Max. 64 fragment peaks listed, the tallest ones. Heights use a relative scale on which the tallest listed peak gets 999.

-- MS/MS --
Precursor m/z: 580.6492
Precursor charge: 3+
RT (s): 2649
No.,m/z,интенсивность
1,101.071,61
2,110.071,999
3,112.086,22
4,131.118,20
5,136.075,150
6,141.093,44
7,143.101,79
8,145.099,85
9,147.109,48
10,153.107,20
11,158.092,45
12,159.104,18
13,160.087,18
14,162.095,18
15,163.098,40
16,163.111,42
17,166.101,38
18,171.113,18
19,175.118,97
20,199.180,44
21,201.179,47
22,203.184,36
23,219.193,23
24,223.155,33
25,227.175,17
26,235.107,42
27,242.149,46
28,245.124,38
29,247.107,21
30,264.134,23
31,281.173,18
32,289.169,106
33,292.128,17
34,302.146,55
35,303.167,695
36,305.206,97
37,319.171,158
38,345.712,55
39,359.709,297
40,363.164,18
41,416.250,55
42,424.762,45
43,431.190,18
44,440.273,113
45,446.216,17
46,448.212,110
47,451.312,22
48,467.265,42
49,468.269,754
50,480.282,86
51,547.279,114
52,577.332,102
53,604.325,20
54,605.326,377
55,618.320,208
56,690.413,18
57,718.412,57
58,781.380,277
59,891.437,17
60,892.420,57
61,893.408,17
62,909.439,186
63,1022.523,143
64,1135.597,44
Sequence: (itraq8)-YHLLQYAVEGSR
Confidence: secure
Theoretical neutral mass: 1738.9309 Da
Error: -3.0 ppm
Backbone bonds with an ion: 10 of 11
Residues whose order the peaks leave open: G10-S11
Annotation: 175.118 -> y1+, 319.171 -> y3+, 160.087 -> y3++, 448.212 -> y4+, 547.279 -> y5+, 618.320 -> y6+, 781.380 -> y7+, 909.439 -> y8+, 1022.523 -> y9+, 1135.597 -> y10+, 468.269 -> b1+, 605.326 -> b2+, 303.167 -> b2++, 718.412 -> b3+, 359.709 -> b3++, 416.250 -> b4++, 480.282 -> b5++, 158.092 -> y1-NH3+, 245.124 -> y2-NH3+, 302.146 -> y3-NH3+, 431.190 -> y4-NH3+, 891.437 -> y8-H2O+, 892.420 -> y8-NH3+, 446.216 -> y8-H2O++, 440.273 -> a1+, 577.332 -> a2+, 690.413 -> a3+, 171.113 -> internal AV, 199.180 -> internal LL-CO, 227.175 -> internal LL, 235.107 -> internal YA, 242.149 -> internal LQ, 264.134 -> internal QY-CO, 292.128 -> internal QY, 363.164 -> internal QYA, 101.071 -> Q immonium, 110.071 -> H immonium, 112.086 -> R-NH3 immonium, 136.075 -> Y immonium

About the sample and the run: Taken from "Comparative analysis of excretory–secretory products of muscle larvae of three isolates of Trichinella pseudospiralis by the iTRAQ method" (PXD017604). This sample is of Trichinella pseudospiralis origin. The sample: material: excretory-secretory products of muscle larvae; time: muscle larva stage; isolates mixed: USA, Australia, Russia (2 channels each). Digest: trypsin. The mass spectrometer used for acquisition was Q Exactive.